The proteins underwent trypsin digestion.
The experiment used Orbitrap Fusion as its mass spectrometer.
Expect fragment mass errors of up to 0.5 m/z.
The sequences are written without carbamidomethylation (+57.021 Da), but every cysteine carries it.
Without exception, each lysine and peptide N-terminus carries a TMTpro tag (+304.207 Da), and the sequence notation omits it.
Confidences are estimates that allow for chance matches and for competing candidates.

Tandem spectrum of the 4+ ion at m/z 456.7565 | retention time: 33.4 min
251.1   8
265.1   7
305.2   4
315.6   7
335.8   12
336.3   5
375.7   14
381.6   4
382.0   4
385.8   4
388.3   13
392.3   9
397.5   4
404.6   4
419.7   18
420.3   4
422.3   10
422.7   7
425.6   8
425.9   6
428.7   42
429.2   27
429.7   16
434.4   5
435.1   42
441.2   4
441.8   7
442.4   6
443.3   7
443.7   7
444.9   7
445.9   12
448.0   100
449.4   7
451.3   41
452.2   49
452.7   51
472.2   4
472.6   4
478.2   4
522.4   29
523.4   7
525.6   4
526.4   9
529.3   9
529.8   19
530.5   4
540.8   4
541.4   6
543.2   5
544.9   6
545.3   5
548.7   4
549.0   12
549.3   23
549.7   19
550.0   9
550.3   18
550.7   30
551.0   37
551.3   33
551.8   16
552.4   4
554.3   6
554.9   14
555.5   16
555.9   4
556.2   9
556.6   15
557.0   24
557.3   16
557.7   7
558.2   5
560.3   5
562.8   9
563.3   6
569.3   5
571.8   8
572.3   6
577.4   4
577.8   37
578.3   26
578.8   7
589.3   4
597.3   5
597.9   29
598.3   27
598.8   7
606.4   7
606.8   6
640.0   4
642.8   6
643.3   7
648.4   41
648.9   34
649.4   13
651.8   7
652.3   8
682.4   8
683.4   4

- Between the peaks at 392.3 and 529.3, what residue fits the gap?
  The gap comes to 137.0. The residue that fits is histidine (H), residue mass 137.1.

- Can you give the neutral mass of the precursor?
  The value is 1822.997 Da, the product of (m/z − 1.00728) and 4.

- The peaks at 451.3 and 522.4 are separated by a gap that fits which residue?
  The two peaks differ by 71.1; this matches alanine (A), residue mass 71.0.

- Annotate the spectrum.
  451.3: y1; 522.4: y2; 682.4: y3; 597.9: y7++; 648.4: y8++; 392.3: b1; 529.3: b2; 571.8: b7++; 435.1: b8+++; 452.7: precursor-H2O++++; 523.4: y2 iso1; 683.4: y3 iso1

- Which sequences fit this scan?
  SHTNRLECAK
Certainty: 0.95

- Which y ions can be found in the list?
  y1, y2, y3, y7 and y8.

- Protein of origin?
  Extracellular matrix protein 1 (ECM1, A0A5K1UPK1), residues 252 to 261.

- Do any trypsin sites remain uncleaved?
  It contains 1, located after R5.

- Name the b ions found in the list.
  b1, b2, b7 and b8.